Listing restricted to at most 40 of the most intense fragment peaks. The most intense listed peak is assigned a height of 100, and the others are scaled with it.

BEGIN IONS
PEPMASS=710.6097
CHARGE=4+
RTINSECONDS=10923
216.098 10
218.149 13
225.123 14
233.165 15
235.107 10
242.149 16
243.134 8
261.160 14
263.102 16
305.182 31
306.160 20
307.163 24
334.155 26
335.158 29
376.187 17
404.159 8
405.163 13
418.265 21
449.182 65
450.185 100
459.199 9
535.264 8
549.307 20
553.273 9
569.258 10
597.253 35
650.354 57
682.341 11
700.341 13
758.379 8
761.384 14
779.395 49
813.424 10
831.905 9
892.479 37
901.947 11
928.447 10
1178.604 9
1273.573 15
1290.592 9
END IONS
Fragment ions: 216.098: int(QS) | 218.149: y2+ | 225.123: b2-NH3+ | 233.165: int(FL-CO) | 242.149: b2+ | 243.134: int(LE) | 261.160: int(FL) | 305.182: y3+ | 376.187: int(FLD) | 418.265: y4+ | 459.199: int(SSHF) | 535.264: b5-H2O+ | 549.307: y5+ | 553.273: b5+ | 650.354: y6+ | 682.341: y24++++ | 700.341: b6+ | 761.384: y7-H2O+ | 779.395: y7+ | 813.424: b7+ | 892.479: y8+ | 928.447: b8+ | 1178.604: y11+ | 1273.573: b11+
Ranked matches:
  LQSSHFLDEDTKLFASQLETMLSAK | 99%
Theoretical neutral mass: 2838.4110 Da
Precursor mass error: -0.4 ppm
Matched intensity: 52%
Bond coverage: 15 of 24
From protein: Carbon-nitrogen hydrolase family protein (CT1494, Q8KCC8)
Taxon: Chlorobaculum tepidum
Order taken from the database: S3-H5, E9-T11, K12-F14, A15-Q17, A24-K25

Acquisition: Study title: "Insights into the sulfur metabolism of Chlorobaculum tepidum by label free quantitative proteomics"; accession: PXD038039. Organism(s): Chlorobaculum tepidum TLS. The sample: material: whole cell lysate; time: 20 hours post incubation. Digestion was done with trypsin. The experiment used HCD for fragmentation.